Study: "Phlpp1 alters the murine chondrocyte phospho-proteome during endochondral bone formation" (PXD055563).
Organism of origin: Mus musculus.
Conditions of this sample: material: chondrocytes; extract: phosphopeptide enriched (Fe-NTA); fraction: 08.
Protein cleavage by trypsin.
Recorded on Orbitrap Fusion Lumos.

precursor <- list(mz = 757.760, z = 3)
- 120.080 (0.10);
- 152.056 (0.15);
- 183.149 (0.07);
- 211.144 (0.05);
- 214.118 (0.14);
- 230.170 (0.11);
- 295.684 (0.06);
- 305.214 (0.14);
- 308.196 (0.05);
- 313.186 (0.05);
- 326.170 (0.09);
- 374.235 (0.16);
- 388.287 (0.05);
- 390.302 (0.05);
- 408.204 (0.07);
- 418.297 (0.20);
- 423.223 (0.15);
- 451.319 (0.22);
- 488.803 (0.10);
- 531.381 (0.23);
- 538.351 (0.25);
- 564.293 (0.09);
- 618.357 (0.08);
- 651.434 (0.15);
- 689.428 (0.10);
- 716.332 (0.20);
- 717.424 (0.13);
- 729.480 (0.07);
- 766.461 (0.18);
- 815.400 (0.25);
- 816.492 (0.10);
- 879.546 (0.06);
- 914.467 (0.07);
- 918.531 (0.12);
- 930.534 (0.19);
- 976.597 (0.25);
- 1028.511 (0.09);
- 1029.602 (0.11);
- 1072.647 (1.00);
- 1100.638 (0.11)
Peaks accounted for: immonium F = 120.080, internal PL-CO = 183.149, internal PL = 211.144, internal VN = 214.118, whole tag = 305.214, internal PPL = 308.196, internal VVN = 313.186, internal PLD = 326.170, internal PPLD = 423.223, y1 = 451.319, y6²⁺ = 488.803, y2 = 538.351, b3-H3PO4 = 618.357, y3 = 651.434, b3 = 716.332, b4-H3PO4 = 717.424, y4 = 766.461, b4 = 815.400, b5-H3PO4 = 816.492, y5 = 879.546, b5 = 914.467, b6-H3PO4 = 930.534, y6 = 976.597, b6 = 1028.511, b7-H3PO4 = 1029.602, b8-H3PO4 = 1100.638
What it could be:
- (tmtpro)-S(ph)PFVVNVAPPLDLSK(tmtpro) (prob. 99%)
Mods: a TMTpro tag on the N-terminus, phosphorylation on S1 and a TMTpro tag on K15; Monoisotopic mass: 2270.2573 Da; Intensity explained: 58%; From protein: Filamin-C (Flnc, Q8VHX6); Precursor neutral mass: 2270.258 Da